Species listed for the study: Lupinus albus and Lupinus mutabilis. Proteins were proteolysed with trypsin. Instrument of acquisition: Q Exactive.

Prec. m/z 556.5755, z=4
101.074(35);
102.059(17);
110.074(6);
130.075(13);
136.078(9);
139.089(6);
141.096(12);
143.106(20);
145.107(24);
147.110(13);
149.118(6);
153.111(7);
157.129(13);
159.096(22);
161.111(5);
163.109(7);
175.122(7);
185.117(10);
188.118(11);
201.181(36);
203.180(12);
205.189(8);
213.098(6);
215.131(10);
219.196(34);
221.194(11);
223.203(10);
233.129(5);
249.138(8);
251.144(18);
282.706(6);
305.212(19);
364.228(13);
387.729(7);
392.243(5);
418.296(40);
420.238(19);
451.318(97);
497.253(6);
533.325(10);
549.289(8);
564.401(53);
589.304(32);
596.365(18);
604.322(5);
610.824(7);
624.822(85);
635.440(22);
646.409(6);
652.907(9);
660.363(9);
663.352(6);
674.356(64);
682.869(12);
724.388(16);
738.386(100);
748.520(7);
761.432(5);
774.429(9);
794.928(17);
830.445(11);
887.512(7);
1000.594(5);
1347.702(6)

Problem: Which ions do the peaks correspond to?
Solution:
451.318,y1
564.401,y2
282.706,y2^2+
635.440,y3
748.520,y4
420.238,b1
589.304,b7^2+
624.822,b8^2+
1347.702,b9
674.356,b9^2+
738.386,b10^2+
794.928,b11^2+
830.445,b12^2+
392.243,a1
305.212,cleaved tag

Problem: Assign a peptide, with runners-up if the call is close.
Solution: [+304.2054]-DEITREEAVQLALK[+304.2054]
Estimated probability: 99%

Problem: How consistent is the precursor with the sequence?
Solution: Taking 556.5756 as the calculated m/z, the error equals -0.1 ppm.